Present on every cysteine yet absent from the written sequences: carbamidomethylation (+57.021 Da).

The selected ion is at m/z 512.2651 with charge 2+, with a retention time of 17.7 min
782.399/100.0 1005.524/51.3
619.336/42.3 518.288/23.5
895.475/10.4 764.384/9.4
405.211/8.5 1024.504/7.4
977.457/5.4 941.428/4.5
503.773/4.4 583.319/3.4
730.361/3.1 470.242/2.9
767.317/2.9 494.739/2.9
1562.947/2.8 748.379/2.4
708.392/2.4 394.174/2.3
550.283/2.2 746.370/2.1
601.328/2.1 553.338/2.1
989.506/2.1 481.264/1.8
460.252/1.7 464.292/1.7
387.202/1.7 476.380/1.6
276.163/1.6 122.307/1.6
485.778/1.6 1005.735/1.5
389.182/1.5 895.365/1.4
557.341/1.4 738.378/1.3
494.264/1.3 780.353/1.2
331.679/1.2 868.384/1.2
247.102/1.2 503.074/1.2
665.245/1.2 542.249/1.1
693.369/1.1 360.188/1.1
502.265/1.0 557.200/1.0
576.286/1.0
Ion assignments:
276.163 → y2
518.288 → y4
782.399 → y6
895.475 → y7
405.211 → b3
619.336 → b5
748.379 → b6
764.384 → y6-H2O
387.202 → b3-H2O
601.328 → b5-H2O
730.361 → b6-H2O
Candidate sequences:
1. QIYTLETR - probable, 90%
PTMs: none
Molecular formula: C45H74N12O15
Calculated monoisotopic mass: 1022.5397 Da
Error: -23.4 ppm
Matched intensity: 61%
Backbone bonds with an ion: 6 of 7
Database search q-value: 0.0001
Organism: Periconia digitata
Precursor neutral mass: 1022.516 Da
Residues whose order the peaks leave open: T7-R8

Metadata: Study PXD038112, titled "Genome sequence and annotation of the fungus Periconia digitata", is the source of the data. This one is from Periconia digitata. Experimental condition: strain: Y3 (CNCM I-4278); material: mycelium. The peptides come from proteins digested with trypsin. What were the spectra measured on? timsTOF Pro.